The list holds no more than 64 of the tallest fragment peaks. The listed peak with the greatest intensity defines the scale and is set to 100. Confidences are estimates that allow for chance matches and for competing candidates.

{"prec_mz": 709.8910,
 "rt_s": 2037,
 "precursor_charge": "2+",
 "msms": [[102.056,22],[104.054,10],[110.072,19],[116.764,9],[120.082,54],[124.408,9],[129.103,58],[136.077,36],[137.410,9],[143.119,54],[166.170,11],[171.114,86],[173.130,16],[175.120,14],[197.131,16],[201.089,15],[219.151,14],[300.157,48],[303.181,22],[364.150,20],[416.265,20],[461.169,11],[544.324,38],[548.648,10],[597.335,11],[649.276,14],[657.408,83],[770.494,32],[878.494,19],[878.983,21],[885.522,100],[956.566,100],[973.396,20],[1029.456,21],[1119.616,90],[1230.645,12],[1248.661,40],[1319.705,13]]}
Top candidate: VAEYADILQIGAR
Conf.: 99%
Modifications: none; Formula: C63H103N17O20; Monoisotopic mass: 1417.7565 Da; Mass error: +7.7 ppm; Share of listed intensity explained: 71%; Bonds covered: 11 of 12; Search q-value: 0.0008; Peptide ends: one end was not made by the enzyme; Residues the ladder does not order: G11-A12
Assignments: 102.056 imm(E) | 136.077 imm(Y) | 143.119 a2 | 171.114 b2 | 175.120 y1 | 201.089 AE internal | 300.157 b3 | 303.181 y3 | 364.150 AEY internal | 416.265 y4 | 544.324 y5 | 657.408 y6 | 770.494 y7 | 885.522 y8 | 956.566 y9 | 1119.616 y10 | 1230.645 y11-H2O | 1248.661 y11 | 1319.705 y12

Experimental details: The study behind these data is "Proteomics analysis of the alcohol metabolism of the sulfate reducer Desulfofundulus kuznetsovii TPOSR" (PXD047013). The sample was prepared from Desulfofundulus sp. TPOSR. The sample: strain: TPOSR (DSM 110707); genome: GCF_011393055.1; material: cells; treatment: methanol (20 mM) as electron donor; time: mid-exponential phase. The digesting enzyme was trypsin. Precursors were fragmented using HCD; instrument: Orbitrap Exploris 480.